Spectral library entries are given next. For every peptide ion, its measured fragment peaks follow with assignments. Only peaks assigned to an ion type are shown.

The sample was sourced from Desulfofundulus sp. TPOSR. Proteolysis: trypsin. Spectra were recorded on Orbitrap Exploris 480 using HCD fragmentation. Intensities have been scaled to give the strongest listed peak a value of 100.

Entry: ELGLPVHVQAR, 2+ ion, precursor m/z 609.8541
102.057 2 a1
110.073 2 imm(H)
169.134 3 internal PV-CO
175.120 2 y1
197.129 4 internal PV
215.140 12 a2
225.124 13 b2-H2O
243.135 6 b2
246.160 1 y2
282.146 5 b3-H2O
300.157 25 b3
305.676 8 y5²⁺
334.192 1 internal PVH
355.212 1 y6²⁺
367.236 3 internal GLPV
374.215 4 y3
385.245 7 a4
395.230 3 b4-H2O
403.737 34 y7²⁺
413.244 2 b4
460.280 3 y8²⁺
473.285 8 y4
488.791 4 y9²⁺
545.336 2 y10²⁺
561.318 1 internal PVHVQ
593.317 1 y5-NH3
600.848 12 prec-H2O²⁺
632.353 1 internal PVHVQA
709.415 7 y6
789.447 3 y7-NH3
806.466 100 y7
919.558 2 y8
976.573 14 y9
Probability correct: 99%

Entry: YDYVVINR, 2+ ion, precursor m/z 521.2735
136.076 100 imm(Y)
175.119 16 y1
185.167 5 internal VI-CO
213.162 3 internal VI
235.145 11 internal YV-CO
251.103 20 a2
263.141 5 internal YV
272.139 5 y2-NH3
279.099 28 b2
289.163 5 y2
378.164 3 internal DYV
385.222 4 y3-NH3
402.247 21 y3
442.164 10 b3
501.316 61 y4
600.385 40 y5
763.450 50 y6
878.478 26 y7
Probability correct: 99%

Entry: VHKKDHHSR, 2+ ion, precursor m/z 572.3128
175.120 22 y1
237.137 62 b2
266.163 26 internal HK
454.246 31 y7²⁺
522.777 78 y8²⁺
536.273 69 y4
651.286 29 y5
779.393 76 y6
890.445 25 y7-NH3
907.494 100 y7
Probability correct: 99%

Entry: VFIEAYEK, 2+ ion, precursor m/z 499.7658
102.056 5 imm(E)
120.081 81 imm(F)
129.103 25 y1-H2O
130.087 5 y1-NH3
136.076 8 imm(Y)
147.113 10 y1
201.087 4 internal EA
215.141 5 internal IE-CO
219.150 86 a2
233.166 11 internal FI-CO
235.110 5 internal AY
243.134 8 internal IE
247.145 34 b2
258.146 9 y2-H2O
261.161 5 internal FI
276.156 12 y2
293.115 6 internal YE
314.172 11 internal IEA
364.152 7 internal EAY
390.206 2 internal FIE
439.220 20 y3
461.241 5 internal FIEA
477.240 3 internal IEAY
493.194 5 internal EAYE
510.257 32 y4
621.290 10 y5-H2O
639.300 50 y5
734.378 3 y6-H2O
752.385 100 y6
899.454 38 y7
Probability correct: 99%